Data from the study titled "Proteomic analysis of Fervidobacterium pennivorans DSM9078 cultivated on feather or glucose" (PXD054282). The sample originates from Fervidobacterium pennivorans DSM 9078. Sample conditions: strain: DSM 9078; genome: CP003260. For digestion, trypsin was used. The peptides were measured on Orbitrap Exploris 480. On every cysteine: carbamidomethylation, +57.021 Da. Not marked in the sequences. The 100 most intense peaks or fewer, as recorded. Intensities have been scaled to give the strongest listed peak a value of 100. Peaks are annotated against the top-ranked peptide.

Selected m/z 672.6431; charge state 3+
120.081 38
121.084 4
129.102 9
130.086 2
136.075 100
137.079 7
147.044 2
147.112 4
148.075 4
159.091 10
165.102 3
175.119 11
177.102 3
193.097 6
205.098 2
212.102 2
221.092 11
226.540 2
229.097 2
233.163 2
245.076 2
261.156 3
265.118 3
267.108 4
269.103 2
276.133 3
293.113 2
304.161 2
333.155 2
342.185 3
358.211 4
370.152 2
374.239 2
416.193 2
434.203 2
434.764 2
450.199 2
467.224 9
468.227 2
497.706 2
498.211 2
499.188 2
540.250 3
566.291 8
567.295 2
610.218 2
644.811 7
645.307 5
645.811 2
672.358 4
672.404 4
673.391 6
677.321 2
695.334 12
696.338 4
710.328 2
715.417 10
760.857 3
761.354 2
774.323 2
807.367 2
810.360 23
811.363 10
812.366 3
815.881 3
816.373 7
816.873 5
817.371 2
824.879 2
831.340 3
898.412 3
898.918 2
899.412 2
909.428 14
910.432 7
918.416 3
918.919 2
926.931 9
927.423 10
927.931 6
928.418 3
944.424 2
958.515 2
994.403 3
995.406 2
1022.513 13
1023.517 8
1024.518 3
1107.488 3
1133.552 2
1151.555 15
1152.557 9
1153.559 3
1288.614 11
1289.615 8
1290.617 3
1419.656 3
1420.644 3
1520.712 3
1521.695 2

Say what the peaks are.
y_1 (175.12) | y_2 (304.16) | y_3 (467.22) | y_4 (566.29) | y_5 (695.33) | y_6 (810.36) | y_7 (909.43) | y_8 (1022.51) | y_9 (1151.56) | y_10 (1288.61) | y_10++ (644.81) | y_11 (1419.66) | y_11++ (710.33) | y_12 (1520.71) | y_12++ (760.86) | y_13++ (824.88) | y_14++ (898.41) | y_15++ (926.93) | b_2 (221.09) | b_8 (994.40) | b_8++ (497.71) | b_9 (1107.49) | y_3-NH3 (450.20) | y_5-H2O (677.32) | y_9-H2O (1133.55) | y_13-H2O++ (815.88) | y_13-NH3++ (816.37) | y_15-NH3++ (918.42) | a_2 (193.10) | int. GF-CO (177.10) | int. GF (205.10) | int. DE (245.08) | int. YE-CO (265.12) | int. HE (267.11) | int. FQ (276.13) | int. YE (293.11) | int. GFQ (333.16) | int. TMH (370.15) | int. GFQT (434.20) | int. QTMH (498.21) | imm(F) (120.08) | imm(Y) (136.08) | imm(F) isotope (121.08) | imm(Y) isotope (137.08) | y_3 isotope (468.23) | y_4 isotope (567.30) | y_10++ isotope (645.31) | y_10++ 2nd isotope (645.81) | y_5 isotope (696.34) | y_12++ isotope (761.35) | y_6 isotope (811.36) | y_6 2nd isotope (812.37) | y_13-NH3++ isotope (816.87) | y_13-NH3++ 2nd isotope (817.37) | y_14++ isotope (898.92) | y_14++ 2nd isotope (899.41) | y_7 isotope (910.43) | y_15-NH3++ isotope (918.92) | b_8 isotope (995.41) | y_8 isotope (1023.52) | y_8 2nd isotope (1024.52) | y_9 isotope (1152.56) | y_9 2nd isotope (1153.56) | y_10 isotope (1289.62) | y_10 2nd isotope (1290.62)

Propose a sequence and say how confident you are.
  YGFQTMHELVDEVYER (prob. 0.99)

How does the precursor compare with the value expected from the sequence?
The expected m/z is 672.6438, making the error -1.0 ppm.

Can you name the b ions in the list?
b2, b8 and b9.

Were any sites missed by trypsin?
No missed cleavages.

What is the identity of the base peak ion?
Peak m/z 136.075 -> imm(Y): the immonium ion of tyrosine.